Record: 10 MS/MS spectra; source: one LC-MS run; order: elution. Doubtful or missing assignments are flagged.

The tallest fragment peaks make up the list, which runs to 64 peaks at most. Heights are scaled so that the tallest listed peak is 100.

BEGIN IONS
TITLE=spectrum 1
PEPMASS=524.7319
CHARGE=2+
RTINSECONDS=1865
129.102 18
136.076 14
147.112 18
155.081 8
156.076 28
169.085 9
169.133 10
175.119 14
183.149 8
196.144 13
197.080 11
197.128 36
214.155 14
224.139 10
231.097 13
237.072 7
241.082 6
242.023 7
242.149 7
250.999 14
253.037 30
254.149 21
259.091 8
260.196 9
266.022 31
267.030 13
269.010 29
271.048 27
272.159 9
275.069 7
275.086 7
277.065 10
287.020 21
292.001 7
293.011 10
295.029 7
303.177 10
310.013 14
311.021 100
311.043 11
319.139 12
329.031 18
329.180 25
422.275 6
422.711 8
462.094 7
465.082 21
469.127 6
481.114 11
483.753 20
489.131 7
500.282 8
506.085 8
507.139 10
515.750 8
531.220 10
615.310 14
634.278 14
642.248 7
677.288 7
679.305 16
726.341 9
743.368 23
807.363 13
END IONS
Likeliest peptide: EELEQTYH, fair, 70%
Assigned peaks: 156.076 is y1, 136.076 is Y immonium, 231.097 is a2, 319.139 is y2, 531.220 is y4-NH3, 259.091 is b2, 677.288 is y5, 241.082 is b2-H2O

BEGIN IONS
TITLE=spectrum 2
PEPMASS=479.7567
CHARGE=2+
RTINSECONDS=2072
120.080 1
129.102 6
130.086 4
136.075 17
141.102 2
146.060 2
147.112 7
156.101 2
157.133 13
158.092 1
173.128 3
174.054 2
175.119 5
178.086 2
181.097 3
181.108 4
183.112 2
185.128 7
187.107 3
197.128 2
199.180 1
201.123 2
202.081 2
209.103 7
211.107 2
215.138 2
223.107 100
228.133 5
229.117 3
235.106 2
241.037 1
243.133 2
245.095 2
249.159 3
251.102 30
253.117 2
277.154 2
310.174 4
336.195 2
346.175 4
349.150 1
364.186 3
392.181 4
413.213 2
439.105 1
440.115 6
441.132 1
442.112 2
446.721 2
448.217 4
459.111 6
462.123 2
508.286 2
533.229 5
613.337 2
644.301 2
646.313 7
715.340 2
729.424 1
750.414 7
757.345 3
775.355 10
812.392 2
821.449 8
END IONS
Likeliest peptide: HALEIGYR, fair, 65%
Assigned peaks: 136.075 is Y immonium, 821.449 is y7, 209.103 is b2, 750.414 is y6, 175.119 is y1, 181.108 is a2, 508.286 is y4, 158.092 is y1-NH3

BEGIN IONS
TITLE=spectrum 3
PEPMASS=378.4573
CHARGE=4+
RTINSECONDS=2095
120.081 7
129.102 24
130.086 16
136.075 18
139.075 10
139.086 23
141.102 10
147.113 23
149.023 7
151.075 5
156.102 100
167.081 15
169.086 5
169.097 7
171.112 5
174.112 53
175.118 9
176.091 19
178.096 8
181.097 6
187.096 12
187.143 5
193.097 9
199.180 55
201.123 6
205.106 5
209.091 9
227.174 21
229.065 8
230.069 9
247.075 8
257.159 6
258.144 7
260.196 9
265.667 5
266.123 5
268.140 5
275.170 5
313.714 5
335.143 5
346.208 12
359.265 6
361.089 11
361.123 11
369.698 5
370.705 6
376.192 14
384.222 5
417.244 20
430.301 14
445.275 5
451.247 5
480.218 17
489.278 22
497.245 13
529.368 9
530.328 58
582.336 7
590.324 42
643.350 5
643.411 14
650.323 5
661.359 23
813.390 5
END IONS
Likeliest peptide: QRPDIGYVHQVAK, good, 90%
Assigned peaks: 129.102 is y1-H2O, 147.113 is y1, 136.075 is Y immonium, 480.218 is b4-NH3, 130.086 is y1-NH3, 497.245 is b4, 582.336 is y5, 201.123 is y2-NH3, 445.275 is y4, 813.390 is b7-NH3, 650.323 is b6-NH3, 451.247 is y8(2+), 268.140 is b2-NH3

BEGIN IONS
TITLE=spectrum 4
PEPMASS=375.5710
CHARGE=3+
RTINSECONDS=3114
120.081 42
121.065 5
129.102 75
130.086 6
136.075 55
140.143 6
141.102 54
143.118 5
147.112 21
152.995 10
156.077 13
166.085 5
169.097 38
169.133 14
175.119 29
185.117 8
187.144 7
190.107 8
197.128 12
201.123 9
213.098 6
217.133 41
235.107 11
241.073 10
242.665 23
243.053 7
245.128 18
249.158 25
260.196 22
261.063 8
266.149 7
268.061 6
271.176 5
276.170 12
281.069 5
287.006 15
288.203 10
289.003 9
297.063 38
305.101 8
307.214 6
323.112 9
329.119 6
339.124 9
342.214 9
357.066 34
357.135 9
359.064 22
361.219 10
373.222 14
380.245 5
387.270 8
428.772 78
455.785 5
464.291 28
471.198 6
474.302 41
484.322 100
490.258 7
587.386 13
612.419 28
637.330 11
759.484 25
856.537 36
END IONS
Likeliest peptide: VPAPFKPVIR isolated at M+1, firm, 99%
Assigned peaks: 484.322 is y4, 428.772 is y7(2+), 120.081 is F immonium, 856.537 is y7, 175.119 is y1, 612.419 is y5, 464.291 is y8(2+), 759.484 is y6, 242.665 is y4(2+), 169.133 is a2, 373.222 is internal PFK, 197.128 is b2, 288.203 is y2, 342.214 is y9(3+), 387.270 is y3, 266.149 is internal PAP, 380.245 is y6(2+), 271.176 is y2-NH3

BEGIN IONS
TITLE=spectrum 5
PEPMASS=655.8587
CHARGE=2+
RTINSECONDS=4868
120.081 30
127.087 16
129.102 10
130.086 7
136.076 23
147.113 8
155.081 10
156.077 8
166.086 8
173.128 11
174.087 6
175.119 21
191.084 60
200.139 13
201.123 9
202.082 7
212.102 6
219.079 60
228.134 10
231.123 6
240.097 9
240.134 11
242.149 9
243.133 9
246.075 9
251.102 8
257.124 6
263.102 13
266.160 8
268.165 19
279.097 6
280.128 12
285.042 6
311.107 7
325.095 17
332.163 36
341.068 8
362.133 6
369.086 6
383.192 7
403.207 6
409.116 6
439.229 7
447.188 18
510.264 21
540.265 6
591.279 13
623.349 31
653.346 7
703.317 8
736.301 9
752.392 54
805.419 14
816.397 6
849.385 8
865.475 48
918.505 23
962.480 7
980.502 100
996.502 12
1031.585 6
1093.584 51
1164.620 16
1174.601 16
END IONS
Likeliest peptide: KHPEVDVLINF, fair, 80%
Assigned peaks: 120.081 is F immonium, 918.505 is b8, 805.419 is b7, 263.102 is y2-NH3, 280.128 is y2, 266.160 is b2, 166.086 is y1, 1031.585 is b9

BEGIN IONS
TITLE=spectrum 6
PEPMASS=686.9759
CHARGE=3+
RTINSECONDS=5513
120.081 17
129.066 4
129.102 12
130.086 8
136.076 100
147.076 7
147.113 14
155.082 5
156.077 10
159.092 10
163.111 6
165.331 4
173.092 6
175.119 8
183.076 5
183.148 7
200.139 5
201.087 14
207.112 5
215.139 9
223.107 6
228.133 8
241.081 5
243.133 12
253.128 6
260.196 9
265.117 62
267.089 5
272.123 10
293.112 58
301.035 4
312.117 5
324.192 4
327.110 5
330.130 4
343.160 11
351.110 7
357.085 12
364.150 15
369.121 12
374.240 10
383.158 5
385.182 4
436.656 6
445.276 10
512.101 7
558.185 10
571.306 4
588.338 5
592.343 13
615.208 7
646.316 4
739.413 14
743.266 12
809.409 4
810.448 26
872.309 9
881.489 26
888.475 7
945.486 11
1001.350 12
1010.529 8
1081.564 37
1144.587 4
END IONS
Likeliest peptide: M[Oxidation]SPD[Dehydrated]EGQEELEEVQAELK, speculative, 15% / M[Oxidation]S[Dehydrated]PDEGQEELEEVQAELK, speculative, 15% / M[Oxidation]SPDE[Dehydrated]GQEELEEVQAELK, speculative, 5%
The peaks do not settle the modification site.
Assigned peaks under the best match: 147.113 is y1, 129.102 is y1-H2O, 743.266 is b7, 1001.350 is b9, 945.486 is y8, 558.185 is b5, 260.196 is y2, 872.309 is b8, 130.086 is y1-NH3, 615.208 is b6, 588.338 is y5, 571.306 is y5-NH3

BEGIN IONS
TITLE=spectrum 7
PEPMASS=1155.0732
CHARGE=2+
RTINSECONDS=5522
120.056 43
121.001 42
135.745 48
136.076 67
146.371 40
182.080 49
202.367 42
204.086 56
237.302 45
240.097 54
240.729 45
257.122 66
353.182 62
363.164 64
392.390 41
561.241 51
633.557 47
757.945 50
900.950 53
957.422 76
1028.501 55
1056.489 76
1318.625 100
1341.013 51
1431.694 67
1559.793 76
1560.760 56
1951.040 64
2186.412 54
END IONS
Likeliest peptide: ISSTSHTQDVVYLQQQLQAY, good, 90%
Assigned peaks: 1318.625 is b12, 957.422 is b9, 1056.489 is b10, 136.076 is Y immonium, 1431.694 is b13, 363.164 is y3-H2O, 1028.501 is a10, 182.080 is y1

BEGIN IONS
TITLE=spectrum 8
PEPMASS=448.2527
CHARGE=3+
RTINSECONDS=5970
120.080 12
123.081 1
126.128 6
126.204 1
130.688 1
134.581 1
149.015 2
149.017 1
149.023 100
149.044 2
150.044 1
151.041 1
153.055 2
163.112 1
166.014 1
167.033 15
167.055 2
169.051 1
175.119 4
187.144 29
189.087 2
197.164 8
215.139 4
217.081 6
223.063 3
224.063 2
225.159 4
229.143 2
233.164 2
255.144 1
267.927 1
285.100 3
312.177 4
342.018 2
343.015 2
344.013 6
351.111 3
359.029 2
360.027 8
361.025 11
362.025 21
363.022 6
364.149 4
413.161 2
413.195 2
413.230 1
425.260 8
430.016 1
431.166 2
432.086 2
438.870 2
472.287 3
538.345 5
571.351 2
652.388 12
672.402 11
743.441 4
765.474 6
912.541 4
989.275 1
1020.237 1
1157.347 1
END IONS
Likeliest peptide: TITDFINILHR, firm, 99%
Assigned peaks: 187.144 is a2, 652.388 is y5, 120.080 is F immonium, 425.260 is y3, 765.474 is y6, 538.345 is y4, 364.149 is internal TDF, 312.177 is y2, 175.119 is y1, 912.541 is y7, 215.139 is b2

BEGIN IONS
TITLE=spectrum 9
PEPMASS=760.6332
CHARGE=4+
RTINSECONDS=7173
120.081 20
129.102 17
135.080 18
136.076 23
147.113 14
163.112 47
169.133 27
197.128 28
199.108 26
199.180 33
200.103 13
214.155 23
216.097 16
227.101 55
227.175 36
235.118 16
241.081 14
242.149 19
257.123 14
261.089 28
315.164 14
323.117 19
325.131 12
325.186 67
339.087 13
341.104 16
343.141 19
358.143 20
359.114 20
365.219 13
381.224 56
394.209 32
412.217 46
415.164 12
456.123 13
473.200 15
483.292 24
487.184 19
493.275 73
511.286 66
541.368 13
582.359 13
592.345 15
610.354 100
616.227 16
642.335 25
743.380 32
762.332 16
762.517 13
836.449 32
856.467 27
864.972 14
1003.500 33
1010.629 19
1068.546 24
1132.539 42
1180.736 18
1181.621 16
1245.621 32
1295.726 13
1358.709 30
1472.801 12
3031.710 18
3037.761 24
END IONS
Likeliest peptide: PVQSVVPEMEESGAQLLLEM[Oxidation]LTFNPHK, firm, 99%
Assigned peaks: 610.354 is b6, 493.275 is b5-H2O, 325.186 is b3, 511.286 is b5, 381.224 is y3, 227.101 is internal PE, 412.217 is b4, 1132.539 is y9, 227.175 is internal LL, 1003.500 is y8, 199.180 is internal LL-CO, 394.209 is b4-H2O, 743.380 is y6, 1245.621 is y10, 836.449 is b8, 1358.709 is y11, 197.128 is b2, 261.089 is internal EM, 856.467 is y7, 169.133 is a2, 199.108 is internal PE-CO, 642.335 is y5, 1068.546 is y9-CH4SO, 483.292 is a5, 214.155 is internal QL-CO, 358.143 is internal PEM, 120.081 is F immonium, 487.184 is internal PEME, 242.149 is internal QL, 129.102 is y1-H2O, 235.118 is internal PH, 616.227 is internal PEMEE, 1181.621 is y10-CH4SO, 216.097 is internal QS, 592.345 is b6-H2O, 257.123 is internal GAQ, 147.113 is y1, 315.164 is internal VQS, 582.359 is a6, 200.103 is internal AQ

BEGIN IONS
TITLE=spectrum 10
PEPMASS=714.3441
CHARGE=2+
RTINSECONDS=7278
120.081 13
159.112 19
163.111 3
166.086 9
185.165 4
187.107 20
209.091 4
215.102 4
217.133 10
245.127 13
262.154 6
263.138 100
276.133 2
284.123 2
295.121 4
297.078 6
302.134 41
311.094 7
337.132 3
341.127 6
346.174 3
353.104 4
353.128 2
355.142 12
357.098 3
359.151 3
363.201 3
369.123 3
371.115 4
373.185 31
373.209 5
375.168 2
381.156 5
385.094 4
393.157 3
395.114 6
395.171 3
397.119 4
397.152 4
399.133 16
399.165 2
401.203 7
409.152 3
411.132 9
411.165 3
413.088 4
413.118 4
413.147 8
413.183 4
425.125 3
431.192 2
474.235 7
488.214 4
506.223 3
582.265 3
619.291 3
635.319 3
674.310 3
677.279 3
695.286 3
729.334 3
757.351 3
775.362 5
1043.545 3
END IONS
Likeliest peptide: SVDVFGSTPFQPF, firm, 99%
Assigned peaks: 263.138 is y2, 302.134 is b3, 373.185 is y3-H2O, 187.107 is b2, 159.112 is a2, 245.127 is y2-H2O, 120.081 is F immonium, 166.086 is y1, 401.203 is b4, 474.235 is internal TPFQ, 775.362 is b8-H2O, 373.209 is a4, 215.102 is internal VD, 635.319 is y5, 674.310 is b7-H2O, 346.174 is internal TPF, 284.123 is b3-H2O, 276.133 is internal FQ

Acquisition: In terms of species, the sample is from Homo sapiens. The sample was digested using trypsin. Recorded with HCD fragmentation (instrument: Q Exactive HF).